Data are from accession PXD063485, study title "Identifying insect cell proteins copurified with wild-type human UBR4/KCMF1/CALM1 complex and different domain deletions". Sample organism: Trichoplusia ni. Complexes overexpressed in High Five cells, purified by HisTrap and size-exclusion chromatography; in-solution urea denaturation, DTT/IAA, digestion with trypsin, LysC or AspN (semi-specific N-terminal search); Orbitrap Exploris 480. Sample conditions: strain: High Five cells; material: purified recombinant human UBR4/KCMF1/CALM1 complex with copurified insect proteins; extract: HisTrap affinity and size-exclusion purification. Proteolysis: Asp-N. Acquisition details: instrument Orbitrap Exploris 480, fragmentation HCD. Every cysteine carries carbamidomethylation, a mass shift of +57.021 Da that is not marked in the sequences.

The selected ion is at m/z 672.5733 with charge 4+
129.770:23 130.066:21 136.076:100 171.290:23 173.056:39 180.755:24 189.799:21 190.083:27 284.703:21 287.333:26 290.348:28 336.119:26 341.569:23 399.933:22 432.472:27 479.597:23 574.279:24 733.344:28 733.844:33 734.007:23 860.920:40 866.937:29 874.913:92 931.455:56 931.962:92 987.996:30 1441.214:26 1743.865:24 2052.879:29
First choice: DRVKCVDQHPTEPWLLCSLYNG - about even
Explained peaks:
129.770 23 unassigned
130.066 21 unassigned
136.076 100 imm. Y
171.290 23 unassigned
173.056 39 y2-17
180.755 24 unassigned
189.799 21 unassigned
190.083 27 y2
284.703 21 unassigned
287.333 26 unassigned
290.348 28 unassigned
336.119 26 y3-17
341.569 23 unassigned
399.933 22 unassigned
432.472 27 unassigned
479.597 23 unassigned
574.279 24 unassigned
733.344 28 b12(2+)
733.844 33 b12(2+) isotope
734.007 23 unassigned
860.920 40 unassigned
866.937 29 unassigned
874.913 92 b14(2+)
931.455 56 b15(2+)
931.962 92 b15(2+) isotope
987.996 30 b16(2+)
1441.214 26 unassigned
1743.865 24 unassigned
2052.879 29 unassigned